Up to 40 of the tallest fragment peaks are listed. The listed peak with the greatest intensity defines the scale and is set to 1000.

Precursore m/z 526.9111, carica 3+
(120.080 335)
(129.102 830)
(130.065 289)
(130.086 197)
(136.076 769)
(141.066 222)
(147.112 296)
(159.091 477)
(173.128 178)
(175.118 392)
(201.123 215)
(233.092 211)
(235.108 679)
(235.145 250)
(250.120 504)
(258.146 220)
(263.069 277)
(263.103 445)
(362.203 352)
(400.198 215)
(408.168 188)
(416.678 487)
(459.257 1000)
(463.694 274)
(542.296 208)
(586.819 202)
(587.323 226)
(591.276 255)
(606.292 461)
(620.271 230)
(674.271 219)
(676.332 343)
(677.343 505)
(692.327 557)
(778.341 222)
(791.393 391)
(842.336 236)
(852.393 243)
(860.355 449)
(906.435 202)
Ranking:
* VYHC[Carbamidomethyl]NWLM[Oxidation]PSQK [0.99]
PTMs: carbamidomethylation on C4 and oxidation on M8
Molecular formula: C70H103N19O19S2
Monoisotopic mass: 1577.7119 Da
Precursor error: -0.3 ppm
Share of listed intensity explained: 43%
Cleavages seen: 7 of 11
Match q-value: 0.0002
Measured neutral mass: 1577.711 Da
Stretches of unproven order: V1-H3, C4-N5, S10-Q11
Peaks accounted for: 129.102 -> y1-H2O, 130.086 -> y1-NH3, 136.076 -> imm(Y), 147.112 -> y1, 159.091 -> imm(W), 235.145 -> a2, 258.146 -> y2-NH3, 362.203 -> y3, 400.198 -> b3, 459.257 -> y4, 542.296 -> y5-CH4SO, 606.292 -> y5, 674.271 -> b5, 842.336 -> b6-H2O, 860.355 -> b6

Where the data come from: The sample derives from Mus musculus. The study examines how ribosomal protein composition changes with age in mouse brain tissues (cerebellum, hippocampus, cortex) compared with liver. Monosomes and polysomes were isolated at juvenile, young adult and mature adult ages and their proteins quantified by LC-MS/MS. Only one run is present, which appears to be a spectral library acquisition. Experimental condition: strain: CD-1 IGS. Digest: trypsin. The instrument used was Orbitrap Fusion.